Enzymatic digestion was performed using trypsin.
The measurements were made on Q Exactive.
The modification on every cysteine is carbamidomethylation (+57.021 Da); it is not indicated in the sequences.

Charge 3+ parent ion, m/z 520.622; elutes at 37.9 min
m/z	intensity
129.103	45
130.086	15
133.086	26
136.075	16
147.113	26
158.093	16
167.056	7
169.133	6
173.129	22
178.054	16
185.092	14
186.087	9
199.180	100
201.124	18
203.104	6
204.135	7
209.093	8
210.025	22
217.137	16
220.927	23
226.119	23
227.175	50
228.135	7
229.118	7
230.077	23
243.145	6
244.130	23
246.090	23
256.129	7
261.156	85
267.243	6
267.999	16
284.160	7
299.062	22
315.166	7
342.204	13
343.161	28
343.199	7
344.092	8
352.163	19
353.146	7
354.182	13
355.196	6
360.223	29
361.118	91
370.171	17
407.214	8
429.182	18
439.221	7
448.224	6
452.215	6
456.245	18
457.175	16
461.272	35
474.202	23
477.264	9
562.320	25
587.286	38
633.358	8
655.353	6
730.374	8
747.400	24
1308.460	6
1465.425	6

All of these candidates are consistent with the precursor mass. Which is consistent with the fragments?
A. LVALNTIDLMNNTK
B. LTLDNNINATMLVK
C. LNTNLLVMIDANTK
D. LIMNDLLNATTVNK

Option D.

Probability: 0.99
Labelled peaks: 129.103 y1-H2O, 130.086 y1-NH3, 147.113 y1, 199.180 a2, 227.175 b2, 243.145 y2-H2O, 244.130 y2-NH3, 261.156 y2, 315.166 internal TVN, 342.204 internal DLL, 343.161 internal NDL, 343.199 y3-NH3, 360.223 y3, 361.118 internal MND, 456.245 internal NDLL, 461.272 y4, 474.202 internal IMND, 562.320 y5, 587.286 b5, 633.358 y6, 730.374 y7-NH3, 747.400 y7